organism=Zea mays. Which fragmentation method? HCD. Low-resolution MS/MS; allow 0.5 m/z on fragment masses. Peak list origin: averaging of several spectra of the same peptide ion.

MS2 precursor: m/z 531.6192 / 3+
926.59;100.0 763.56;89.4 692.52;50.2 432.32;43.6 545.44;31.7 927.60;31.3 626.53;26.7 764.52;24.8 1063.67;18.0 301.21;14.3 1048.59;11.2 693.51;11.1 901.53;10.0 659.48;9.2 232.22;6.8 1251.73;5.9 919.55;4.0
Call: LEVSTHYAFLLSGR
How sure: high, 99%
PTMs: none
Backbone bonds with an ion: 8 of 13
Peaks accounted for: 232.22 [y2+], 301.21 [y3-H2O+], 432.32 [y4+], 545.44 [y5+], 626.53 [y11++], 692.52 [y6+], 693.51 [y6+ 13C], 763.56 [y7+], 764.52 [y7+ 13C], 901.53 [b8+], 926.59 [y8+], 927.60 [y8+ 13C], 1048.59 [b9+], 1063.67 [y9+], 1251.73 [y11+]